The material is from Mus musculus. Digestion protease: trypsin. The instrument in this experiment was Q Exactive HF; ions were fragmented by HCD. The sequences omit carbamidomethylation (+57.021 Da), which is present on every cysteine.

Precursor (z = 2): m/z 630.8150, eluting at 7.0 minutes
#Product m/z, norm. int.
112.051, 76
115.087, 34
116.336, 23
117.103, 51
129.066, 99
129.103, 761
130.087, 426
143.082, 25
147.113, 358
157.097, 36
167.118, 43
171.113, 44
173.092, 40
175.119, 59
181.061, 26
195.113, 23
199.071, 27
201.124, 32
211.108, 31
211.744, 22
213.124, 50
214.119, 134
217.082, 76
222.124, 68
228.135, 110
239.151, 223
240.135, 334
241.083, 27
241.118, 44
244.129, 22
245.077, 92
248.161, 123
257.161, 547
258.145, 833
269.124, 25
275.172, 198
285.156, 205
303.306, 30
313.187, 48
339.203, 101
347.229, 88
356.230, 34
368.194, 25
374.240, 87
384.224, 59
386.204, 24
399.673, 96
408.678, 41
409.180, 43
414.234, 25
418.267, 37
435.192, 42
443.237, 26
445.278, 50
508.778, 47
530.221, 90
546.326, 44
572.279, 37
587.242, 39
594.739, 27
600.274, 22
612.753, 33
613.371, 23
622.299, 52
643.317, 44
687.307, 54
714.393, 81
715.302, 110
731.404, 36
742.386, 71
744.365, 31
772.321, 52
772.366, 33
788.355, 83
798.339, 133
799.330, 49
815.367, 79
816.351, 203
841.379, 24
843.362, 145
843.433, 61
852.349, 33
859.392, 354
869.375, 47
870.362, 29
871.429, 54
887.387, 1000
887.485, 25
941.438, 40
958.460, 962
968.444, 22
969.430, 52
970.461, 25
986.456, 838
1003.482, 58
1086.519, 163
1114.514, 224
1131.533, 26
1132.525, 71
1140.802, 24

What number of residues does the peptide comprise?
Its length is 11 residues.

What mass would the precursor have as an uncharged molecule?
Applying (m/z − 1.00728) × 2 yields 1259.615 Da.

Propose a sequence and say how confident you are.
DEERGQTAVQK
Confidence in the match: very high
Competing matches: none close

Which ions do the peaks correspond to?
129.103 is y1-H2O, 130.087 is y1-NH3, 147.113 is y1, 171.113 is internal AV, 173.092 is internal TA, 217.082 is a2, 228.135 is internal VQ, 245.077 is b2, 257.161 is y2-H2O, 258.145 is y2-NH3, 275.172 is y2, 356.230 is y3-H2O, 374.240 is y3, 399.673 is b7-H2O++, 408.678 is b7++, 435.192 is b8-H2O++, 443.237 is internal RGQT, 445.278 is y4, 508.778 is y9++, 530.221 is b4, 546.326 is y5, 587.242 is b5, 622.299 is precursor-NH3++, 687.307 is a6, 715.302 is b6, 731.404 is y7, 788.355 is a7, 798.339 is b7-H2O, 799.330 is b7-NH3, 816.351 is b7, 859.392 is a8, 869.375 is b8-H2O, 870.362 is b8-NH3, 887.387 is b8, 958.460 is a9, 968.444 is b9-H2O, 969.430 is b9-NH3, 986.456 is b9, 1086.519 is a10, 1114.514 is b10

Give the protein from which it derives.
Carbonyl reductase [NADPH] 1 (Cbr1, P48758), residues 39 to 49.

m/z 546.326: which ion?
At m/z 546.326: y5, corresponding to the last 5 residues (TAVQK), charge 1+.